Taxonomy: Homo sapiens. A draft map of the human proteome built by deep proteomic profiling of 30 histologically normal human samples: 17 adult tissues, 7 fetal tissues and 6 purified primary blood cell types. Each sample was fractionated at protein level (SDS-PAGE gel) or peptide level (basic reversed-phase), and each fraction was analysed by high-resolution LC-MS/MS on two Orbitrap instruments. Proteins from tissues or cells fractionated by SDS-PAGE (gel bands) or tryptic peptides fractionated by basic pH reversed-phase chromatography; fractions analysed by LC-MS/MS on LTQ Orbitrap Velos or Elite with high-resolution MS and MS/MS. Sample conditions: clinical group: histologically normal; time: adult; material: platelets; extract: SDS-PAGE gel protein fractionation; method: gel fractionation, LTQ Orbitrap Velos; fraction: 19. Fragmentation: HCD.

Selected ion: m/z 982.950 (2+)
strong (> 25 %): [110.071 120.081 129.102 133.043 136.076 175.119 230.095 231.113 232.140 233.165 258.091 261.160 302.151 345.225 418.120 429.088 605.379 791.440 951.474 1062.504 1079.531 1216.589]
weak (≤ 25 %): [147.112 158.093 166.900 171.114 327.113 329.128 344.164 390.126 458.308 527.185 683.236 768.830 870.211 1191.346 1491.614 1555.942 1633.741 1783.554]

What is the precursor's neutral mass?
1963.885 Da, i.e. (m/z − 1.00728) × 2.

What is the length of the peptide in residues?
Number of residues: 16.

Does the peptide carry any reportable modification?
Yes, carbamidomethylation on C5, carbamidomethylation on C6 and carbamidomethylation on C9.

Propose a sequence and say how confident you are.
{"LFAPC[Carbamidomethyl]C[Carbamidomethyl]HQC[Carbamidomethyl]GEFIIGR": "confident"}

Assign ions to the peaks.
110.071,immonium H
120.081,immonium F
133.043,immonium C(cam)
158.093,y1-NH3
171.114,internal-IG
175.119,y1
230.095,internal-PC[Carbamidomethyl]-CO
232.140,y2
233.165,a2
258.091,internal-PC[Carbamidomethyl]
261.160,b2
329.128,internal-APC[Carbamidomethyl]
345.225,y3
418.120,internal-PC[Carbamidomethyl]C[Carbamidomethyl]
458.308,y4
605.379,y5
683.236,internal-PC[Carbamidomethyl]C[Carbamidomethyl]HQ
768.830,y12^2
791.440,y7
951.474,y8
1062.504,y9-NH3
1079.531,y9
1216.589,y10